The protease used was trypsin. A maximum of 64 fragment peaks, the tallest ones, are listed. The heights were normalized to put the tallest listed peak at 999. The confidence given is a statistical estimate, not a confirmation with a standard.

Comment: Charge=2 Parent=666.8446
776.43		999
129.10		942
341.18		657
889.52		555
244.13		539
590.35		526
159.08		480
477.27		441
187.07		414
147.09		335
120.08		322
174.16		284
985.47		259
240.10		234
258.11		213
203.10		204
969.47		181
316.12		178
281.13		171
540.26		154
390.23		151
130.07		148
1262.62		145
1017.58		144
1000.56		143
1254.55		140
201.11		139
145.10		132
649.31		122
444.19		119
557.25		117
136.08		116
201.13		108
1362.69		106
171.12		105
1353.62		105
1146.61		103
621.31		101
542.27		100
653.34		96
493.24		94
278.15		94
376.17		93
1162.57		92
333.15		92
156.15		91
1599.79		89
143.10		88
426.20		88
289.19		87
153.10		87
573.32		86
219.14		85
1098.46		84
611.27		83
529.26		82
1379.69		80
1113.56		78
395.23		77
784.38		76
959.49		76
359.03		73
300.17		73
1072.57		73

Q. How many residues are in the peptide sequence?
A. Length: 12 residues.

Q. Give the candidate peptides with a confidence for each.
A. GEEQLWLSTAAK
Conf.: near certain

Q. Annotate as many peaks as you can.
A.
mz,ion
187.07,b2
244.13,int(TAA)
289.19,y3
316.12,b3
390.23,y4
477.27,y5
557.25,b5
573.32,y6-NH3
590.35,y6
776.43,y7
889.52,y8
1000.56,y9-NH3
1017.58,y9
1146.61,y10

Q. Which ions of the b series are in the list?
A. b2, b3 and b5.